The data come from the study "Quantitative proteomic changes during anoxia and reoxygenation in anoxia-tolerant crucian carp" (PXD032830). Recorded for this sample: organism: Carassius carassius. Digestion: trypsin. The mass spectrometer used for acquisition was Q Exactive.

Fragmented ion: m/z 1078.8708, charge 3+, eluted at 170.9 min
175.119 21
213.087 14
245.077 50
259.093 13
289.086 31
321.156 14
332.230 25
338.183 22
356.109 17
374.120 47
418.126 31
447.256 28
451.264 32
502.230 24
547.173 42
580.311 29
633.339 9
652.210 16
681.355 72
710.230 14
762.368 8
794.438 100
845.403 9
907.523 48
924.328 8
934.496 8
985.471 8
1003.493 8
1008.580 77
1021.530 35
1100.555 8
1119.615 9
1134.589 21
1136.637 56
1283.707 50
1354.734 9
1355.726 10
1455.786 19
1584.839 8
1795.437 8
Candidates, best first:
#1 N[+0.9840]GLSFLETSALDSTNVETAFQTILTEIYR: 90%
Formula: C143H224N34O51
Matched intensity: 65%
Cleavages seen: 16 of 28
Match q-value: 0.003
Neutral mass: 3233.591 Da
Labelled peaks: y1 (175.119) | y2-NH3 (321.156) | y2 (338.183) | y3 (451.264) | b5-H2O (502.230) | y4 (580.311) | y10-H2O(2+) (633.339) | y5 (681.355) | b7 (762.368) | y6 (794.438) | b8-H2O (845.403) | y7 (907.523) | b10-H2O (1003.493) | y8 (1008.580) | y27(3+) (1021.530) | y9-NH3 (1119.615) | b11 (1134.589) | y9 (1136.637) | y10 (1283.707) | y11 (1354.734) | y11+i (1355.726) | y12 (1455.786) | y13 (1584.839)